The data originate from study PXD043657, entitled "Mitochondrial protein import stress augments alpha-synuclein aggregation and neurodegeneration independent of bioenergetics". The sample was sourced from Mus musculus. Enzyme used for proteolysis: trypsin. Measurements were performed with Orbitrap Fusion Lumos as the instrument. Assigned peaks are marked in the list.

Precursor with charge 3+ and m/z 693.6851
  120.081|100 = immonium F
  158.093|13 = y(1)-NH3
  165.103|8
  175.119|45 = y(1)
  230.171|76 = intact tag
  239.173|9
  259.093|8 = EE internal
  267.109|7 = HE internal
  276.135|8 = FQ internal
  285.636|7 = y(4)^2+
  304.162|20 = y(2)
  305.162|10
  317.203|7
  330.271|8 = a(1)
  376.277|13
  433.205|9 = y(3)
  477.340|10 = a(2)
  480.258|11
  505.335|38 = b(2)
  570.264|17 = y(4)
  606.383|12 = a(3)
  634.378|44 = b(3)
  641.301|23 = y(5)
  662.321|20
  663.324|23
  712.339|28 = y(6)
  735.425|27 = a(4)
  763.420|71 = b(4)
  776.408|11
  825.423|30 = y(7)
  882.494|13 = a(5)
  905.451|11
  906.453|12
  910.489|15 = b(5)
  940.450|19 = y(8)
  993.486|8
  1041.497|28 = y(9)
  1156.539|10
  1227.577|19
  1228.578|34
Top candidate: K(tmt)FEEFQTDLAAHEER [99%]
Modifications: a TMT 6/10/11-plex tag on K1
Monoisotopic mass: 2078.0272 Da
Mass error: +3.0 ppm
Bond coverage: 13 of 14
Source protein: Spectrin alpha chain, non-erythrocytic 1 (Sptan1, P16546)
Position in protein: 190-204
Protein's organism: Mus musculus
Order not fixed by the main ion series: K1-F2